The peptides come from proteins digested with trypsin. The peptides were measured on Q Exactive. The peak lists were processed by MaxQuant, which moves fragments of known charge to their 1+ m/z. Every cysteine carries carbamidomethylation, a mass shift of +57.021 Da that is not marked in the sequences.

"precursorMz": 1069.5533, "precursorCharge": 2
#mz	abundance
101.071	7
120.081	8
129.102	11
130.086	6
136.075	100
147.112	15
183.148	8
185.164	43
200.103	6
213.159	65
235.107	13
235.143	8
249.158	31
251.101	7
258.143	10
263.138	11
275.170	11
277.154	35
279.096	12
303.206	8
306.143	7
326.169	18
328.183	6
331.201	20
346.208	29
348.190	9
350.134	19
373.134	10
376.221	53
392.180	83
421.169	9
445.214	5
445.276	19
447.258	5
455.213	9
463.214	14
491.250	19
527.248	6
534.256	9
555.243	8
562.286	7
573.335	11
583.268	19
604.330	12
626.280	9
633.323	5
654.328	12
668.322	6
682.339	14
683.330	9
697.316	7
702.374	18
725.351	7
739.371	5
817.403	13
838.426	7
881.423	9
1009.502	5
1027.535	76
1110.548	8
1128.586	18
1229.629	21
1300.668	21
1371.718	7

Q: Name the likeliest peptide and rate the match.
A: LVYLDYAATTPIDEQVAQK
Probability: 99%
Other candidates: none

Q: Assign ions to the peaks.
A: 147.112 = y(1), 275.170 = y(2), 346.208 = y(3), 445.276 = y(4), 573.335 = y(5), 702.374 = y(6), 817.403 = y(7), 1027.535 = y(9), 1128.586 = y(10), 1229.629 = y(11), 1300.668 = y(12), 1371.718 = y(13), 213.159 = b(2), 376.221 = b(3), 604.330 = b(5), 838.426 = b(7), 129.102 = y(1)-H2O, 130.086 = y(1)-NH3, 258.143 = y(2)-NH3, 185.164 = a(2), 200.103 = internal-AQ, 235.107 = internal-YA, 235.143 = internal-VY-CO, 249.158 = internal-YL-CO, 251.101 = internal-DY-CO, 263.138 = internal-VY, 277.154 = internal-YL, 279.096 = internal-DY, 306.143 = internal-YAA, 326.169 = internal-PID, 350.134 = internal-DYA, 373.134 = internal-DEQ, 392.180 = internal-YLD, 421.169 = internal-DYAA, 455.213 = internal-PIDE, 463.214 = internal-LDYA, 491.250 = internal-VYLD, 555.243 = internal-YLDY, 583.268 = internal-PIDEQ, 682.339 = internal-PIDEQV, 101.071 = imm. Q, 136.075 = imm. Y

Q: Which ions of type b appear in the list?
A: b2, b3, b5 and b7.